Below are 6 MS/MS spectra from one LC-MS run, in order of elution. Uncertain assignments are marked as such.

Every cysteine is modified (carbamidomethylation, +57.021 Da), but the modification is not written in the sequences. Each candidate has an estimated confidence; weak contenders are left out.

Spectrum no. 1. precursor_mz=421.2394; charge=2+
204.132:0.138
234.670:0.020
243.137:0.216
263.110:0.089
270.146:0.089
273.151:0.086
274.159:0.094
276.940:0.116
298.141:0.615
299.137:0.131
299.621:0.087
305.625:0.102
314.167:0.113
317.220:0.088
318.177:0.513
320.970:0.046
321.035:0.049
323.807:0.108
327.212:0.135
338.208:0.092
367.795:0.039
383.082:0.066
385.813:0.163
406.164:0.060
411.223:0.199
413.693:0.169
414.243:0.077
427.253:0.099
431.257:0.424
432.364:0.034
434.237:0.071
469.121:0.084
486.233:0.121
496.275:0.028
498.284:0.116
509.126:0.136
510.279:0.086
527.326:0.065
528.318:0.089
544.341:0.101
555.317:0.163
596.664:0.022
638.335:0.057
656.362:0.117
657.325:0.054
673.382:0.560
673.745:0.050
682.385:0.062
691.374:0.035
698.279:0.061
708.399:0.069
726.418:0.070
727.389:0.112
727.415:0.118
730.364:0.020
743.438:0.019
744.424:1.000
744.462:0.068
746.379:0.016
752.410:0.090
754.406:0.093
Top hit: PAEILNGK
Assignment confidence: high, 99%
Could also be: none close
PTMs: none; Mass error: -7.4 ppm; Taxon: Bos taurus; Cleavage: one end was not made by the enzyme
Annotated peaks:
ion	m/z
y(2)	204.132
a(3)	270.146
b(3)	298.141
int AEI	314.167
y(3)	318.177
b(4)	411.223
y(4)-NH3	414.243
int AEIL	427.253
y(4)	431.257
y(5)-NH3	527.326
y(5)	544.341
y(6)-NH3	656.362
y(6)	673.382
y(7)-H2O	726.418
y(7)-NH3	727.389
y(7)	744.424

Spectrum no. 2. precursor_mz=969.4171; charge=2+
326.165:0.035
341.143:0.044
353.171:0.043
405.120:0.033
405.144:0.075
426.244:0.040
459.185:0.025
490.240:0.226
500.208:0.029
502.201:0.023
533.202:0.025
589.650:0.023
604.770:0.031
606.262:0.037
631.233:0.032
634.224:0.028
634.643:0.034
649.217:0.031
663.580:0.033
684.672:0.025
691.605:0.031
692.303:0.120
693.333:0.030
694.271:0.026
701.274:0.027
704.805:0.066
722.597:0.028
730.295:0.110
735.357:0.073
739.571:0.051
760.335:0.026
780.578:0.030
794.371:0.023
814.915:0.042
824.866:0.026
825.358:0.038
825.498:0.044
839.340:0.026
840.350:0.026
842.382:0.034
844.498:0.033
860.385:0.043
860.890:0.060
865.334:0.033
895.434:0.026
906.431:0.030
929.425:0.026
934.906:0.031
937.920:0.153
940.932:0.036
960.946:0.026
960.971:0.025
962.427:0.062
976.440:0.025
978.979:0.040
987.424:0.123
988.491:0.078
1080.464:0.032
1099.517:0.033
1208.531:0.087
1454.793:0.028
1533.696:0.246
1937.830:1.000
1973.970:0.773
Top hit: AM[Oxidation]ADPEVQQIM[Dioxidation]SDPAMR
Assignment confidence: medium, 70%
Could also be: AM[Oxidation]ADPEVQQIMSDPAM[Dioxidation]R - very low, 20%
Annotated peaks for the leading candidate:
ion	m/z
b(4)-CH4SO	341.143
b(4)	405.144
b(5)	502.201
y(10)++	604.770
b(6)	631.233
b(7)	730.295
y(14)++	824.866
y(7)	839.340
b(8)-H2O	840.350
y(15)++	860.385
y(15)++ M+1	860.890
y(9)	1080.464
b(10)	1099.517
y(10)	1208.531
y(13)	1533.696
precursor	1937.830

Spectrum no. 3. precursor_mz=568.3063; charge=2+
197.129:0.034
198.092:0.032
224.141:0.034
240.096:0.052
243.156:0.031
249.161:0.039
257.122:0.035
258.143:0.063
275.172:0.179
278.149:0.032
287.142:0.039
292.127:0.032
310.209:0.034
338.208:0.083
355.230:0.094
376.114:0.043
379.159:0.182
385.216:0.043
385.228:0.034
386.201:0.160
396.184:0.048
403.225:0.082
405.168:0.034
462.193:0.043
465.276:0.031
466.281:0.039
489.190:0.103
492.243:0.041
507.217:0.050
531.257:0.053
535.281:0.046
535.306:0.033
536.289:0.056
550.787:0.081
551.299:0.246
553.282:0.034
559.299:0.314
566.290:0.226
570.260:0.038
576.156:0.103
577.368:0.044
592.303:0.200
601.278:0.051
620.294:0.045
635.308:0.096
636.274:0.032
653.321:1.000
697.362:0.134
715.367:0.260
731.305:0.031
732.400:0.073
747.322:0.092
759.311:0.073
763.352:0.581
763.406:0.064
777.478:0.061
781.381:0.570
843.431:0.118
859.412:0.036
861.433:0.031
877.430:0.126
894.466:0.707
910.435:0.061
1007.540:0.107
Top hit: QLLQSYQQK
Assignment confidence: high, 99%
Could also be: none close
PTMs: none; Mass error: -4.6 ppm; Cleavage: one end was not made by the enzyme
Annotated peaks:
ion	m/z
b(2)-H2O	224.141
int QQ	257.122
y(2)-NH3	258.143
y(2)	275.172
int YQ	292.127
b(3)-NH3	338.208
b(3)	355.230
int QSY	379.159
y(3)-H2O	385.216
y(3)-NH3	386.201
y(3)	403.225
b(4)-H2O	465.276
int LQSY	492.243
int QSYQ	507.217
precursor-H2O++	559.299
y(4)	566.290
y(5)-H2O	635.308
y(5)	653.321
b(6)-H2O	715.367
y(6)	781.381
b(7)-H2O	843.431
b(7)	861.433
y(7)-NH3	877.430
y(7)	894.466
y(8)	1007.540

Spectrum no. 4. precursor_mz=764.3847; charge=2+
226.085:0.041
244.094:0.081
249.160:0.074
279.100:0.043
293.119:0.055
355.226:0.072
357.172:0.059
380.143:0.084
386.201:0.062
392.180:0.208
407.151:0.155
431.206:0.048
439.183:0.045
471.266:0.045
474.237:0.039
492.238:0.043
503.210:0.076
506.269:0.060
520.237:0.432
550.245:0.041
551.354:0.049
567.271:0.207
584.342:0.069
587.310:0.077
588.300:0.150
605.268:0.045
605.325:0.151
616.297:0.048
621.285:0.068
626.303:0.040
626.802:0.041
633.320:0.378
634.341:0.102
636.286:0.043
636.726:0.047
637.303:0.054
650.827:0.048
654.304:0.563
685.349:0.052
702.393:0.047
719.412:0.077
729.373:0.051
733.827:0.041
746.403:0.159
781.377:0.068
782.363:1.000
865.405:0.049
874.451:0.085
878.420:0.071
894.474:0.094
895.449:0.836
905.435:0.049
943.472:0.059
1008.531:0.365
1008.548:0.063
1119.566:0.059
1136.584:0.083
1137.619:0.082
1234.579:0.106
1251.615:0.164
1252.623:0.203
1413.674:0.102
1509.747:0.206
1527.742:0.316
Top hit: LYDQLLQSYQQ[Deamidated]K
Assignment confidence: medium, 65%
Could also be: LYDQLLQSYQ[Deamidated]QK - very low, 35%
Taxon: Bos taurus
Annotated peaks for the leading candidate:
ion	m/z
a(2)	249.160
int DQL	357.172
y(3)-H2O	386.201
b(3)	392.180
int YDQ	407.151
b(4)-NH3	503.210
b(4)	520.237
y(4)-NH3	550.245
y(4)	567.271
a(5)	605.325
b(5)-NH3	616.297
y(10)++	626.303
y(10)++ M+1	626.802
b(5)	633.320
y(5)	654.304
b(6)-NH3	729.373
b(6)	746.403
y(6)	782.363
b(7)	874.451
y(7)-NH3	878.420
y(7)	895.449
b(8)-H2O	943.472
y(8)	1008.531
y(9)-NH3	1119.566
y(9)	1136.584
y(10)-NH3	1234.579
y(10)	1251.615
b(10)	1252.623

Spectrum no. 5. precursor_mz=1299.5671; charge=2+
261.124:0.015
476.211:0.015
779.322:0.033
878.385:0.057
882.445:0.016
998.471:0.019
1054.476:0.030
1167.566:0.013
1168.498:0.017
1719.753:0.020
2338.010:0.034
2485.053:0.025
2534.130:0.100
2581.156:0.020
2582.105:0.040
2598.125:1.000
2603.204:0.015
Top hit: IM[Oxidation]QSSSEVGYDAMLGDFVNM[Dioxidation]VEK
Assignment confidence: very low, 20%
Could also be: IM[Oxidation]QSSSEVGYDAM[Dioxidation]LGDFVNMVEK - very low, 20%; none of these - low, 60%
Annotated peaks for the leading candidate:
ion	m/z
b(2)	261.124
b(4)	476.211
b(7)	779.322
b(8)	878.385
y(21)	2338.010
y(22)	2485.053
precursor	2598.125

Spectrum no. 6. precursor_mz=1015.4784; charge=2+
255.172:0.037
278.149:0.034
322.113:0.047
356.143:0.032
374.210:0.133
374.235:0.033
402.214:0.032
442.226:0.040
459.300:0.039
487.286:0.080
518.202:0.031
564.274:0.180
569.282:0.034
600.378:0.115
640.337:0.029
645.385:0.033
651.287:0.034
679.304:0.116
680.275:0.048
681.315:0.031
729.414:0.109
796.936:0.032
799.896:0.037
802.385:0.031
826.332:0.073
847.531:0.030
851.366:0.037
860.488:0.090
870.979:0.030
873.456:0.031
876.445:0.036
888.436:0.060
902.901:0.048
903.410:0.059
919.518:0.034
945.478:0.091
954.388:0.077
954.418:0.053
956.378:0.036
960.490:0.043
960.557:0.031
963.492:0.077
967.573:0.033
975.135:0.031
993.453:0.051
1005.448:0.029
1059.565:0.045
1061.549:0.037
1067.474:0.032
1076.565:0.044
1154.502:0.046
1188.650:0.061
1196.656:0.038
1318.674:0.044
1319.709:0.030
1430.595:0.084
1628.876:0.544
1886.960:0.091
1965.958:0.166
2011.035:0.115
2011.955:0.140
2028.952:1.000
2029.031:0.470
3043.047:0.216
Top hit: LLMLIEM[Dioxidation]SLQM[Oxidation]DPEYR
Assignment confidence: very low, 30%
Could also be: LLM[Dioxidation]LIEMSLQM[Oxidation]DPEYR - very low, 10%; none of these - low, 60%
Annotated peaks for the leading candidate:
ion	m/z
y(4)	564.274
y(5)	679.304
y(6)	826.332
b(7)	876.445
b(8)-H2O	945.478
y(7)	954.388
b(8)	963.492
y(8)	1067.474
b(9)	1076.565
y(9)	1154.502

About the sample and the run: The sample was taken from Bos taurus. Embryo pools lysed, reduced, alkylated and Trypsin/LysC digested with PreOmics iST kit; one embryo-equivalent (~300 ng) on Aurora C18 nanoLC column, 120 min gradient, timsTOF Pro DDA-PASEF; spectral counting quantification. The sample was digested using trypsin. Instrument used: timsTOF Pro.